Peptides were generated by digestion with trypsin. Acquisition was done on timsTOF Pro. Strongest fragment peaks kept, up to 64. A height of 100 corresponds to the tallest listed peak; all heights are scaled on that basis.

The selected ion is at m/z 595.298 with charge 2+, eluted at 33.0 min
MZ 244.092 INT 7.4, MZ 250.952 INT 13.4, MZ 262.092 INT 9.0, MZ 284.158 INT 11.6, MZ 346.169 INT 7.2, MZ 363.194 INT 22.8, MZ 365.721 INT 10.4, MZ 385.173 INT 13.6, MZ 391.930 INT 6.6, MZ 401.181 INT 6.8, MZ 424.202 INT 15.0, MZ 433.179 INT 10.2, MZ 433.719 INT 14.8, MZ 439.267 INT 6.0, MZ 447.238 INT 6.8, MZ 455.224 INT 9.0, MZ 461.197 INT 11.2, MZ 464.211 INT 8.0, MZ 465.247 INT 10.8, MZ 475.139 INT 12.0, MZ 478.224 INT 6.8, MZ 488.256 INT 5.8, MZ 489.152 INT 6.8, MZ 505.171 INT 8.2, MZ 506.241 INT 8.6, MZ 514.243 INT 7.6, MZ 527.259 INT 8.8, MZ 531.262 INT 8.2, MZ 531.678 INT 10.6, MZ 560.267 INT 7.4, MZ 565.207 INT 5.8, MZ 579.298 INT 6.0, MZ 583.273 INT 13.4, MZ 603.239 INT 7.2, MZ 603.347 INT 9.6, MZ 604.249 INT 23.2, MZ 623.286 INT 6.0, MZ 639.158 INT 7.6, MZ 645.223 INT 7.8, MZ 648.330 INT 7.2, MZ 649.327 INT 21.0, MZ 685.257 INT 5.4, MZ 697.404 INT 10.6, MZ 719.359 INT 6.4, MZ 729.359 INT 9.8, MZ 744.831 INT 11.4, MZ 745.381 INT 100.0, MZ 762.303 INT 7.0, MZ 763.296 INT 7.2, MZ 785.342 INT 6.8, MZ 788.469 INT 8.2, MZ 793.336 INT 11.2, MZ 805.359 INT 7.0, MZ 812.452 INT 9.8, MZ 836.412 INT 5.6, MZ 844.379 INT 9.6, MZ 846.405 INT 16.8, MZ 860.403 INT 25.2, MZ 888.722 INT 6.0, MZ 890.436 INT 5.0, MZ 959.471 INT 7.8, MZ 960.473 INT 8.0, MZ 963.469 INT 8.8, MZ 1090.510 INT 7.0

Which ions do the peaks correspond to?
y3 at 363.194; y4 at 478.224; y6 at 648.330; y7 at 745.381; y8 at 860.403; y9 at 959.471; y10 at 1090.510; y3-NH3 at 346.169; y4-NH3 at 461.197; y5-NH3 at 560.267; y9 13C at 960.473

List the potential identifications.
1. VMVDPAVDTSR - almost certain, 99%

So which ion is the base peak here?
The m/z 745.381 peak is y7, meaning the last 7 residues (PAVDTSR), charge 1+.

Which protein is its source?
Filamin B, like (A0A8C7NL54, Oncorhynchus mykiss), residues 1220 to 1230 (shared; other genes: 12).

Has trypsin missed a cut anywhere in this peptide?
Count: 0.

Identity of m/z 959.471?
Peak at m/z 959.471, assigned y9: the last 9 residues (VDPAVDTSR), charge 1+.